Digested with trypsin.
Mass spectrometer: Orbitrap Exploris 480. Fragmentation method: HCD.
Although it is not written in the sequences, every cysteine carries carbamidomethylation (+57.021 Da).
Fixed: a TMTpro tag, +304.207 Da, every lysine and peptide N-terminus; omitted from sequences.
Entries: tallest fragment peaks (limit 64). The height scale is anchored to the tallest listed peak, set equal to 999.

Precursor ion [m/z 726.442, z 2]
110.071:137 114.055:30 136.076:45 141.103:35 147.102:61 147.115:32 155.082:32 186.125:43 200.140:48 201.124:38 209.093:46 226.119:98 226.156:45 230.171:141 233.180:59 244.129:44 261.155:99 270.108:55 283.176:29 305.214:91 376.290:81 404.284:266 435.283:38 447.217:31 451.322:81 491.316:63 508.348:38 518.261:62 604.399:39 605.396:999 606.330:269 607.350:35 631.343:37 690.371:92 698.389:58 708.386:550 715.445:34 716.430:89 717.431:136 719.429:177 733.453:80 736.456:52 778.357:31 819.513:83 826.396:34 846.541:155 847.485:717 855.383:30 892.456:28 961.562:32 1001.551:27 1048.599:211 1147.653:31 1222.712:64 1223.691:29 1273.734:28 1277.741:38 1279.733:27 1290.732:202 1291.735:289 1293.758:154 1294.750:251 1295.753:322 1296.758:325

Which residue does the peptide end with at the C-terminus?
Lysine, written K.

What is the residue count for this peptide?
Number of residues: 8.

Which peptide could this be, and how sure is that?
VSDLQPGK
ID confidence: 99%

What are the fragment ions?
[(451.322, "y1+ +K"), (508.348, "y2+ +G"), (605.396, "y3+ +P"), (733.453, "y4+ +Q"), (846.541, "y5+ +L"), (961.562, "y6+ +D"), (1048.599, "y7+ +S"), (404.284, "b1+ +V"), (491.316, "b2+ +S"), (719.429, "b4+ +DL"), (847.485, "b5+ +Q"), (1001.551, "b7+ +PG"), (715.445, "y4-H2O+"), (716.430, "y4-NH3+"), (376.290, "a1+"), (717.431, "p-H2O++"), (155.082, "internal PG"), (226.119, "internal QP"), (305.214, "intact tag")]

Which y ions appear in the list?
y1, y2, y3, y4, y5, y6 and y7.